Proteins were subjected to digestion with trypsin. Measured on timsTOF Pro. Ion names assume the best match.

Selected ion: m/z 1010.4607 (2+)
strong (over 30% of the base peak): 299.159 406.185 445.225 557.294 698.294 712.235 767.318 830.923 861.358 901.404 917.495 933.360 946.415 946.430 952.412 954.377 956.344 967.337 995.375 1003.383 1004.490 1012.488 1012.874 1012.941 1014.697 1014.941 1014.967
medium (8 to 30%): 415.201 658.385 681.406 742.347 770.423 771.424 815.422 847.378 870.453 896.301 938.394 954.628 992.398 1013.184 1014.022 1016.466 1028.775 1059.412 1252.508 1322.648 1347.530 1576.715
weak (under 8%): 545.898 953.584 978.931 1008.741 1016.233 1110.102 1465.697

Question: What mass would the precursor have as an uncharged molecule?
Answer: From (m/z − 1.00728) × 2 we get 2018.907 Da.

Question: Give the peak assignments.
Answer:
y14^2: 946.430
y6: 861.358
y5: 698.294
b7: 917.495
y3: 406.185
b6: 770.423
y10-NH3: 1347.530
b10: 1322.648
y12: 1576.715

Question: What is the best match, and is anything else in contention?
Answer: KWEVLNFNQYYEAC(+57.02)R
How sure: secure, 99%

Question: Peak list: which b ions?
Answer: b6, b7 and b10.

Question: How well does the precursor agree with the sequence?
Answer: The calculated value is m/z 1010.4727, and the resulting error is -11.9 ppm.

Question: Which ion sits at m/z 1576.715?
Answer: The peak at m/z 1576.715 is assigned to y12, which represents the last 12 residues (VLNFNQYYEACR), charge 1+.

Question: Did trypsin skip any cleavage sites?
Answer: 1 (after K1).